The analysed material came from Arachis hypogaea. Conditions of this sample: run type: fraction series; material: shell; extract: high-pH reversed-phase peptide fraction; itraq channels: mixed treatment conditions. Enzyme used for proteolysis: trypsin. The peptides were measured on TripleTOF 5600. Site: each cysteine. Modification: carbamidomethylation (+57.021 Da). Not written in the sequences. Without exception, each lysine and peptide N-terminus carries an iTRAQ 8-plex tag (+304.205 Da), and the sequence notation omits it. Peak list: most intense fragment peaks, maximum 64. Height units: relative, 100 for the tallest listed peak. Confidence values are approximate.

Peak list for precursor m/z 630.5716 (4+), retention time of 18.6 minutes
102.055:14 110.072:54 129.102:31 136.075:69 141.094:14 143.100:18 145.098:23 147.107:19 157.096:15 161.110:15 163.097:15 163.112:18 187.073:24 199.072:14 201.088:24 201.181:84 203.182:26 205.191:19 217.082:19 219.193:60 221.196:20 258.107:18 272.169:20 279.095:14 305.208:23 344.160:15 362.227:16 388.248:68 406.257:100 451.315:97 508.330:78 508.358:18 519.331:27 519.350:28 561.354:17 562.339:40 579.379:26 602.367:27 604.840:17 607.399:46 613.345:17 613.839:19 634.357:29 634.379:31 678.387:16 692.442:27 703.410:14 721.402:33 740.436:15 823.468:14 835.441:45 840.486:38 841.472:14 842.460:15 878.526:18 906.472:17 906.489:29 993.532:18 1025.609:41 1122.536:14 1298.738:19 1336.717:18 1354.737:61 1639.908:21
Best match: TIDSNASEAEGVYN(deam)ALQK
Certainty: fairly confident, 90%
Runners-up: none
Calculated monoisotopic mass: 2518.3012 Da
Explained intensity: 31%
Source protein: Uncharacterized protein (Ahy_A04g017076, A0A445D9V9)
Residues: 377-394
Protein's organism: Arachis hypogaea
Order taken from the database: A9-Y13, N14-L16
Matched peaks:
102.055  imm E
136.075  imm Y
258.107  internal AEG
406.257  b1
451.315  y1
519.350  b2
562.339  y2-NH3
579.379  y2
634.379  b3
721.402  b4
835.441  b5
878.526  y5
906.489  b6
993.532  b7
1122.536  b8